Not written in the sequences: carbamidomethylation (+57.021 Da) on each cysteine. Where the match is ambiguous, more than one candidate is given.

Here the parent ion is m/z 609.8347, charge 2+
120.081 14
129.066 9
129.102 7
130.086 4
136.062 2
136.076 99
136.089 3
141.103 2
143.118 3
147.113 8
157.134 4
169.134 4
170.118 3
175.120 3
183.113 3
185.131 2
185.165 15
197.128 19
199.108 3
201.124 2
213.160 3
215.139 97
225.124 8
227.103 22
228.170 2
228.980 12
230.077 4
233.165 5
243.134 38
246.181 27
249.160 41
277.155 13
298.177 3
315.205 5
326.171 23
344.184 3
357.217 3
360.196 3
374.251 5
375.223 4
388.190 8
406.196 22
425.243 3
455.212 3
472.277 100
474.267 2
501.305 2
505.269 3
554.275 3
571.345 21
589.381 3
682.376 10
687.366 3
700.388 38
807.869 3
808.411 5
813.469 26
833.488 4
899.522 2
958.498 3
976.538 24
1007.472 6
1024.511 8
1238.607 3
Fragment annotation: 147.113 is y1 +K, 246.181 is y2 +V, 375.223 is y3 +E, 472.277 is y4 +P, 571.345 is y5 +V, 700.388 is y6 +E, 813.469 is y7 +I, 976.538 is y8 +Y, 243.134 is b2 +EI, 406.196 is b3 +Y, 129.102 is y1-H2O, 130.086 is y1-NH3, 228.170 is y2-H2O, 357.217 is y3-H2O, 682.376 is y6-H2O, 225.124 is b2-H2O, 388.190 is b3-H2O, 215.139 is a2, 169.134 is int. VP-CO, 197.128 is int. VP, 199.108 is int. PE-CO, 227.103 is int. PE, 249.160 is int. IY-CO, 277.155 is int. IY, 326.171 is int. EVP, 455.212 is int. EVPE, 505.269 is int. YIEV, 136.076 is Imm-Y
Top hit: EIYIEVPEVK
Probability correct: 99%
Monoisotopic mass: 1217.6544 Da
Precursor mass error: +0.4 ppm
Bond coverage: 8 of 9
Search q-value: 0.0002
Stretches of unproven order: E1-I2

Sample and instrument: Experimental condition: organism: Metallosphaera javensis; material: whole cells; treatment: none (host monoculture). Digestion: trypsin. Fragmentation: HCD; instrument: Orbitrap Exploris 480.